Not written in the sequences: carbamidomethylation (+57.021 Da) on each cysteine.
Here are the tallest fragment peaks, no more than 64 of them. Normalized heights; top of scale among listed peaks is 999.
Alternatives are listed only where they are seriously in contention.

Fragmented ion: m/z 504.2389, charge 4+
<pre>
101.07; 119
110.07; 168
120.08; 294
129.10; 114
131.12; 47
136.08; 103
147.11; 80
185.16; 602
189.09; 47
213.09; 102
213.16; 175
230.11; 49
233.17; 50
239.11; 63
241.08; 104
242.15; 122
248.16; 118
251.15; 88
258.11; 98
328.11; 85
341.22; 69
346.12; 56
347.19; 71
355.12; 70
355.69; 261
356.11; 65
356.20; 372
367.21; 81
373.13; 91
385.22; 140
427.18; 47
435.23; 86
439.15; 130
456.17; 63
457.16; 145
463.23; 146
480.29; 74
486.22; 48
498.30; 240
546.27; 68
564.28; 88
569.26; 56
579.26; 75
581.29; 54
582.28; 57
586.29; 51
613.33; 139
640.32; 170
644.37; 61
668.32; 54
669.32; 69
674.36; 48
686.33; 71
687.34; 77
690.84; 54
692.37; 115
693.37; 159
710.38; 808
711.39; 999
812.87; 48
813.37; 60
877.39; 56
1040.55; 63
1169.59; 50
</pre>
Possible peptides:
1) LFEEDEREKEQFCVR [highly likely]
Modifications: only the fixed ones
Molecular formula: C86H132N24O30S
Calculated mass: 2012.9262 Da
Error: +0.2 ppm
Explained intensity: 9%
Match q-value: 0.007
Protein's organism: Mus musculus
Observed mass: 2012.926 Da
Fragment assignments:
101.07 → immonium Q
120.08 → immonium F
233.17 → a2
581.29 → y4
690.84 → y10++
812.87 → y12++
813.37 → y12++ M+1
877.39 → y13++
Probable second peptide in the scan: VLQEDTLPDLHTK, 3+, precursor 503.60. Ions: y1 147.11, b2 213.16, y2 248.16, b3 341.22, y3 385.22, y4 498.30, y5 613.33, b6 686.33, y6 710.38

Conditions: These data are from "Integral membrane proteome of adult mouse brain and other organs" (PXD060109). Origin (species): Mus musculus. Conditions of this sample: genotype: wild type; material: kidney; extract: integral membrane fraction (carbonate-extracted); time: adult. Enzyme: trypsin.